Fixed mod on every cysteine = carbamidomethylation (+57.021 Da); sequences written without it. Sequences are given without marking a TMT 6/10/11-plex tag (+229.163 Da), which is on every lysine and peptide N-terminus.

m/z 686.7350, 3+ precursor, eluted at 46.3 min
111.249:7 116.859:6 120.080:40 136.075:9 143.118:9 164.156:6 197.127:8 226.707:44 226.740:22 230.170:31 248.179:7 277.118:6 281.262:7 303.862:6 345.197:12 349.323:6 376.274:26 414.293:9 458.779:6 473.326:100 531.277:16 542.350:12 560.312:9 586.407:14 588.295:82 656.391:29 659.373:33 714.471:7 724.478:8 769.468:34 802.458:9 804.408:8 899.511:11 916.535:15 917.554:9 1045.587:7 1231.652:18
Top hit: AIQNLFEEGIQLPK [high]
Modified residues: only the fixed ones; Formula: C89[13C]8H158N20[15N]2O26; Calculated monoisotopic mass: 2057.1927 Da; Precursor mass error: -4.6 ppm; Share of listed intensity explained: 52%; Backbone bonds with an ion: 11 of 13; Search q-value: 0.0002; Measured neutral mass: 2057.183 Da; Order taken from the database: A1-I2, E8-G9
Assignments:
y1 376.274
y2 473.326
y3 586.407
y4 714.471
b2 414.293
b3 542.350
b4 656.391
b5 769.468
b6 916.535
b7 1045.587
b9 1231.652
b6-17 899.511
internal FE 277.118
Imm-F 120.080
whole tag 230.170

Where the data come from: The sample material stems from Arabidopsis thaliana. The sample: material: whole seedlings. Digestion was done with trypsin. MS/MS on Q Exactive, fragmentation by HCD.